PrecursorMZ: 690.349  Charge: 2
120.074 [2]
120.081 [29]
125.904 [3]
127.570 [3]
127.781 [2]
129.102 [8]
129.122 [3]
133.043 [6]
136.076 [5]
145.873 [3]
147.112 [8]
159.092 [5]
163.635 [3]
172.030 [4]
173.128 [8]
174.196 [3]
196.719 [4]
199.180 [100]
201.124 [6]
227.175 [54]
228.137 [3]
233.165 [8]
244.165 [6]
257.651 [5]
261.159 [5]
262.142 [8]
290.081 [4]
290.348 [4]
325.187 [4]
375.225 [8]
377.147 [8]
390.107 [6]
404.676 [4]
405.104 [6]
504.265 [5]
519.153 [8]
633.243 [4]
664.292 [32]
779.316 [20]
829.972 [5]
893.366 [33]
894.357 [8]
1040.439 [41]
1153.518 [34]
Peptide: LIIFNDC(+57.02)ELDK, almost certain, 99%
Elemental formula: C61H98N14O20S | Calculated monoisotopic mass: 1378.6803 Da | Intensity explained: 82% | Cleavages seen: 9 of 10 | Source protein: Mitochondrial 10-formyltetrahydrofolate dehydrogenase (ALDH1L2, Q3SY69) | Residues: 701-711 | Order taken from the database: none
Peak assignments: y1 at 147.112, y2 at 262.142, y3 at 375.225, y4 at 504.265, y5 at 664.292, y6 at 779.316, y7 at 893.366, y8 at 1040.439, y9 at 1153.518, b2 at 227.175, y1-H2O at 129.102, a2 at 199.180, int. IF-CO at 233.165, int. IF at 261.159, int. C(+57.02)E at 290.081, int. FND at 377.147, int. NDC(+57.02) at 390.107, int. DC(+57.02)E at 405.104, int. NDC(+57.02)E at 519.153, immonium F at 120.081, immonium C(cam) at 133.043

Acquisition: Sample species: Homo sapiens. The sample: strain: HCA2-hTert; material: primary fibroblasts; genotype: wild type; treatment: heavy SILAC labeling (13C6 Arg, 13C6 Lys); time: 0 days of labeling; medium: SILAC MEM with 15% dialyzed FBS; setting: confluent quiescent culture. Ions fragmented via HCD.